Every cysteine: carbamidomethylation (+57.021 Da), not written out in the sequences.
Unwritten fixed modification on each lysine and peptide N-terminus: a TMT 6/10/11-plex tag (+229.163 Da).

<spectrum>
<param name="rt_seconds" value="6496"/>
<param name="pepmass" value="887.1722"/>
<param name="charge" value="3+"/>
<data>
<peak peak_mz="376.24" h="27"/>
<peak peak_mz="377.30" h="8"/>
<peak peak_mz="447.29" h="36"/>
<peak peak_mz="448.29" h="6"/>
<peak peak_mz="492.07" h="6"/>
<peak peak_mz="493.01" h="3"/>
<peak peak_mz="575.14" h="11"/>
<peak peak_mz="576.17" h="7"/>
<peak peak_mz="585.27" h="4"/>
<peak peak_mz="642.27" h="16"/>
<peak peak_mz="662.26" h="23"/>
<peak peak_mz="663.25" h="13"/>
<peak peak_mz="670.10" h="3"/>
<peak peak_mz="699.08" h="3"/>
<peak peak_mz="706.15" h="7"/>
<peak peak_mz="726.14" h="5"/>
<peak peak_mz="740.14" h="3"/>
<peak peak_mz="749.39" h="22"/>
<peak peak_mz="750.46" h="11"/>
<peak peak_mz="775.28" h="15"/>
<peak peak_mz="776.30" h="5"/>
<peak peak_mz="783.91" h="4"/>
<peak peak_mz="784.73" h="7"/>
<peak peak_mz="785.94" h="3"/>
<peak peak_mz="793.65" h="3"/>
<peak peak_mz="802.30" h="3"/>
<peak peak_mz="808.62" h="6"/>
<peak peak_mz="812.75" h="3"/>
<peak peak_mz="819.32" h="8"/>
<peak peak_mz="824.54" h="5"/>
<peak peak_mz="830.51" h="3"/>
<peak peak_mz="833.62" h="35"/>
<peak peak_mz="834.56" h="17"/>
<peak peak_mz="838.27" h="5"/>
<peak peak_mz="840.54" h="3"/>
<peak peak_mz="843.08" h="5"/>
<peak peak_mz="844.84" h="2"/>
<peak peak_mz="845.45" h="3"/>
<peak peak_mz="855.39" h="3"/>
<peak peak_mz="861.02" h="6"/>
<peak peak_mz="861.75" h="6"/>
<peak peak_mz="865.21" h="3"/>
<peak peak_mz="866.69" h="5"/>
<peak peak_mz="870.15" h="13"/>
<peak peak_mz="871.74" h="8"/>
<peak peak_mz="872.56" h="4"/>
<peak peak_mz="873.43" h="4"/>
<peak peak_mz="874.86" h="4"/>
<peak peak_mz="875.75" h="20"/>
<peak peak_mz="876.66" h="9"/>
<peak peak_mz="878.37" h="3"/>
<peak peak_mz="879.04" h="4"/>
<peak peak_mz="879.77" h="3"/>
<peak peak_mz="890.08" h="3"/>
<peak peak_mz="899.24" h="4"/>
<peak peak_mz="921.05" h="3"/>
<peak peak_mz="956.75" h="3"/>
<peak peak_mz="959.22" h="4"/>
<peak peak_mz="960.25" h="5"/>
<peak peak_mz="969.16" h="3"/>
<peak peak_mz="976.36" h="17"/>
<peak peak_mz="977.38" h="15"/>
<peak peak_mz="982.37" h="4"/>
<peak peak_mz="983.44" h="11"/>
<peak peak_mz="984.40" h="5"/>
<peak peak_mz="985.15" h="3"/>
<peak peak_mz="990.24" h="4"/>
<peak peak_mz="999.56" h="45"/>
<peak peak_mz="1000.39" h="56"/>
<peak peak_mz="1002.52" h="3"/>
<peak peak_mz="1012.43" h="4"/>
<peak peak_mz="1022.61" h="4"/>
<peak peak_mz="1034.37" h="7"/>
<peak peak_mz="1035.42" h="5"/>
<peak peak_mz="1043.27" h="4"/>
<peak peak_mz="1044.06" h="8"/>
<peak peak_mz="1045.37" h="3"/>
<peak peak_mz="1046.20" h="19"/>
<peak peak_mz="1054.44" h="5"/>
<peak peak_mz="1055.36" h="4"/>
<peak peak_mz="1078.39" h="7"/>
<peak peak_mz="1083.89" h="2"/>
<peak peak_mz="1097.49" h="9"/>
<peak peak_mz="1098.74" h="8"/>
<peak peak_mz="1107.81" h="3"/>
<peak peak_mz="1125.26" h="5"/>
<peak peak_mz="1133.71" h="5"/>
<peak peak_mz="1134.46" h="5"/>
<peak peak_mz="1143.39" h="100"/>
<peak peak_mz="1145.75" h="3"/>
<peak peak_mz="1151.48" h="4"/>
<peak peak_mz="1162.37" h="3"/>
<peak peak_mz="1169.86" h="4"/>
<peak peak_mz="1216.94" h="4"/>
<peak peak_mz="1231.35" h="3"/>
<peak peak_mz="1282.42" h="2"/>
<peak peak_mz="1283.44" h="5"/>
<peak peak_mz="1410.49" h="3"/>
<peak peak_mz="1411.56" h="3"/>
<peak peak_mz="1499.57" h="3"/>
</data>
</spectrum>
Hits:
1. QQLASLIADLQSSVSNLSQAK - 0.99
Molecular formula: C109[13C]8H201N29[15N]2O38
Calculated mass: 2658.4958 Da
Bond coverage: 11 of 20
Protein match: Nuclear mitotic apparatus protein 1 (Numa1, E9Q7G0)
Measured neutral mass: 2658.495 Da
Peak annotations: y1 = 376.24 | y2 = 447.29 | y3 = 575.14 | y4 = 662.26 | y5 = 775.28 | y7 = 976.36 | y9 = 1162.37 | b4 = 670.10 | b6 = 870.15 | b7 = 983.44 | b8 = 1054.44 | b12 2+ = 749.39 | b17 2+ = 999.56 | b14-H2O 2+ = 833.62 | a4 or b10 2+ = 642.27 | y1 M+1 = 377.30 | y2 M+1 = 448.29 | y4 M+1 = 663.25 | y5 M+1 = 776.30 | b7 M+1 = 984.40

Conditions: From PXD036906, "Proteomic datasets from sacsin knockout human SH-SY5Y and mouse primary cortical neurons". Source organism: Mus musculus. Protease used: trypsin. The method of fragmentation was CID. Expect fragment mass errors of up to 0.5 m/z.